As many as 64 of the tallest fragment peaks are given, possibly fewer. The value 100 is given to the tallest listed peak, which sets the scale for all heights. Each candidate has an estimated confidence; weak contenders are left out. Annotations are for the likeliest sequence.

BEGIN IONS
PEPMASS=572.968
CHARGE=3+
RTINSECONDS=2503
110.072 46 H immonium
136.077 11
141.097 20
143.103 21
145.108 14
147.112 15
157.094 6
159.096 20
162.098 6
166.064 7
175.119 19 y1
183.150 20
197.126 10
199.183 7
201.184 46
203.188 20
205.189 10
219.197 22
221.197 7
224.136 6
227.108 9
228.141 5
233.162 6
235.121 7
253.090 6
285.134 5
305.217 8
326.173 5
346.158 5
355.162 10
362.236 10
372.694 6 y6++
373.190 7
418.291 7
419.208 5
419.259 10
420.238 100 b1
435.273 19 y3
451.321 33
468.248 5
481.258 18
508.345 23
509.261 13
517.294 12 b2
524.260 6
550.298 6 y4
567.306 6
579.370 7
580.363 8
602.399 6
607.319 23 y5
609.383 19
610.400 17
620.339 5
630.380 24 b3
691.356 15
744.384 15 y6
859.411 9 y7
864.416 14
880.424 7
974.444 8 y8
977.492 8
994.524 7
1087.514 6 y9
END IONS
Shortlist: {"[+304.2054]-DPLLDDHGDFIR": "confident, 99%"}
PTMs: an iTRAQ 8-plex tag on the N-terminus | Molecular formula: C69[13C]7H117N20[15N]O24 | Intensity explained: 33% | Bond coverage: 10 of 11 | From protein: Unconventional myosin-VI (MYO6, Q9UM54) | Species: Homo sapiens | Neutral mass: 1715.882 Da | Residues whose order the peaks leave open: F10-I11

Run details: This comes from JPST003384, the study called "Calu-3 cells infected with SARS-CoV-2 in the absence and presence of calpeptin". The sample comes from Homo sapiens. The proteins underwent trypsin digestion. The mass spectrometer used for acquisition was TripleTOF 5600.